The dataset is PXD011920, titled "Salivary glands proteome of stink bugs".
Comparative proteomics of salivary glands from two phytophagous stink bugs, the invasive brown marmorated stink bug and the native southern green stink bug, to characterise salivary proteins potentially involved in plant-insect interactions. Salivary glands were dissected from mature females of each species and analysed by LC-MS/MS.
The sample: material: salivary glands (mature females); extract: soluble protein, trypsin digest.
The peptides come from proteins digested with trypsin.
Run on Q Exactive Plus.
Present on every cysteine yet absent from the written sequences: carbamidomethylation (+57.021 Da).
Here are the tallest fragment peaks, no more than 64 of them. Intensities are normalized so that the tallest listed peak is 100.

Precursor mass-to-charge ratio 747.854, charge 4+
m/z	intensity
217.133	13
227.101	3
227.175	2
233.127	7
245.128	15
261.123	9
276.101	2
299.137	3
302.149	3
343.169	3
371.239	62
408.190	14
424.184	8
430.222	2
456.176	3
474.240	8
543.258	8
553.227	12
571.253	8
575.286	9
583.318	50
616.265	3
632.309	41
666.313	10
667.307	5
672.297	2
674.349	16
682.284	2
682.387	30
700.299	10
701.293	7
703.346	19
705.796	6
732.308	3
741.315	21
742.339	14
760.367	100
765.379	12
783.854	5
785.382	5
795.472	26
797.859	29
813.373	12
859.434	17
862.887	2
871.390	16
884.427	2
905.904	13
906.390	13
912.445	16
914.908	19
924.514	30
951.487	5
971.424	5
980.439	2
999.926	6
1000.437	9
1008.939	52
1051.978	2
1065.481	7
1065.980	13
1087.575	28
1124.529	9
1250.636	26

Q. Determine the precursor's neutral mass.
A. Taking the proton mass 1.00728 off the m/z and then multiplying by 4 gives 2987.387 Da.

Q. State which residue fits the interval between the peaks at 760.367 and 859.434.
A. Between the peaks lies a gap of 99.067, matching valine (V), for which the residue mass is 99.068.

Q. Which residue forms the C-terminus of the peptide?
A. Arginine [R].

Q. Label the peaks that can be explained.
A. 276.10 = internal-SMG, 343.17 = y_3-NH3, 430.22 = y_9++, 474.24 = y_4, 575.29 = y_5, 616.27 = b_5, 632.31 = y_6, 703.35 = y_7, 705.80 = b_12++, 732.31 = b_13-H2O++, 741.32 = b_13++, 760.37 = y_8, 797.86 = b_14++, 859.43 = y_9, 862.89 = b_15-NH3++, 871.39 = b_15++, 905.90 = b_16-H2O++, 906.39 = b_16-NH3++, 914.91 = b_16++, 971.42 = b_17-H2O++, 999.93 = b_18-H2O++, 1000.44 = b_18-H2O++ isotope, 1008.94 = b_18++, 1065.48 = b_19++, 1065.98 = b_19++ isotope

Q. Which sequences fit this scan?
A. YSHDLDEEVAHNAIFSMGLVGAGTNNAR
P(correct): 99%
Probable co-eluting peptide: FPYYDIIPDPVR (2+, m/z 747.89): 245.13 = b_2, 371.24 = y_3, 408.19 = b_3, 571.25 = b_4, 583.32 = y_5, 912.45 = b_7, 924.51 = y_8, 1087.58 = y_9, 1124.53 = b_9, 1250.64 = y_10